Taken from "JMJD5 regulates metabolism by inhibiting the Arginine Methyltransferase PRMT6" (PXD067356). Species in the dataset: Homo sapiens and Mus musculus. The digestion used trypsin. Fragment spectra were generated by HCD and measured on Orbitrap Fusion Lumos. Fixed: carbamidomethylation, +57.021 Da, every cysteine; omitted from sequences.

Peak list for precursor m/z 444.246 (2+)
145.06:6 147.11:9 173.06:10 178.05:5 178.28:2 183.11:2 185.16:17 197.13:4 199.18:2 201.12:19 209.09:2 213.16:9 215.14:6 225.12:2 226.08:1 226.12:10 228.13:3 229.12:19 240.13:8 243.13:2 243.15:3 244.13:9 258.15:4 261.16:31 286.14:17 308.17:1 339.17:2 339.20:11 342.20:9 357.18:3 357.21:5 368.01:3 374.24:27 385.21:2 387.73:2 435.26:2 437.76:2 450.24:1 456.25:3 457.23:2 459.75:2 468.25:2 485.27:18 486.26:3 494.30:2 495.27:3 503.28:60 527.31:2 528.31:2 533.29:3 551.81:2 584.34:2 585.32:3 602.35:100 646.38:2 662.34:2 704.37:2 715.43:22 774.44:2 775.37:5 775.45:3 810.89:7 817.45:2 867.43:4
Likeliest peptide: GDIVELNK [confident, 99%]
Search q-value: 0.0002
Ion assignments:
mz,ion
602.35,y5
503.28,y4
261.16,y2
374.24,y3
715.43,y6
201.12,DI-CO internal
229.12,DI internal
485.27,y4-H2O
286.14,b3
185.16,IV-CO internal
173.06,b2
147.11,y1
342.20,IVE internal
213.16,IV internal
244.13,y2-NH3
145.06,a2
215.14,EL-CO internal
357.21,y3-NH3
258.15,a3
243.15,y2-H2O
456.25,VELN internal
228.13,LN internal
585.32,y5-NH3
357.18,ELN internal
243.13,EL internal
339.17,ELN-H2O internal
457.23,DIVE internal
225.12,EL-H2O internal
385.21,b4
584.34,y5-H2O